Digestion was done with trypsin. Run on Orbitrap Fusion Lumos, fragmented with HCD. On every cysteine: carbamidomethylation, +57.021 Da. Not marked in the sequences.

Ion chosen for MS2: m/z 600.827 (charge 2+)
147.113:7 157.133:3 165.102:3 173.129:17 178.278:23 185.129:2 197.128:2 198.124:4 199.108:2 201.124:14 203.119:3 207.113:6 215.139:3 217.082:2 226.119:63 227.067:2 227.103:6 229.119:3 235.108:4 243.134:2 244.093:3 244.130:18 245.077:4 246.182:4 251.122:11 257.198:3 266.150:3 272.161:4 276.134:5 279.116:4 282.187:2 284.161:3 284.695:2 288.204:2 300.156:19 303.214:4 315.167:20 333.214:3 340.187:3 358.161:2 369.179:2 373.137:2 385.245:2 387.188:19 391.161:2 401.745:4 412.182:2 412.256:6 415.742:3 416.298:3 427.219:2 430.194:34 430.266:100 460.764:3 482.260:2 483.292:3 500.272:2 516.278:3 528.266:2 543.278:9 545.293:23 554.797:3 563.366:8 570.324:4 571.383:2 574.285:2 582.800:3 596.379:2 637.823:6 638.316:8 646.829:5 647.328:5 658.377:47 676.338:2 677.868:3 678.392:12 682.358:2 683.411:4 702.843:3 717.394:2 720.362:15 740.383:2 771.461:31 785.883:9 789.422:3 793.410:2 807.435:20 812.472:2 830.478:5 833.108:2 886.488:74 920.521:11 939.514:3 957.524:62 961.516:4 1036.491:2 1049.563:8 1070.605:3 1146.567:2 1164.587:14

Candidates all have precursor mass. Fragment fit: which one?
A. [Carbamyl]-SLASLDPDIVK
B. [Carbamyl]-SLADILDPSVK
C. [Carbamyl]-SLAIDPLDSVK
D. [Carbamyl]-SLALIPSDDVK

[Carbamyl]-SLADILDPSVK, listed as B.

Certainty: 85%
Identified fragments: 147.113 y1; 157.133 LA-CO internal; 185.129 LA internal; 201.124 DI-CO internal; 226.119 b2-H2O; 229.119 DI internal; 244.130 b2; 246.182 y2; 266.150 PSV-H2O internal; 284.161 PSV internal; 300.156 LAD internal; 315.167 b3; 333.214 y3; 412.182 b4-H2O; 412.256 y4-H2O; 430.194 b4; 430.266 y4; 528.266 y5-NH3; 543.278 b5; 545.293 y5; 658.377 y6; 771.461 y7; 886.488 y8; 939.514 y9-H2O; 957.524 y9; 1070.605 y10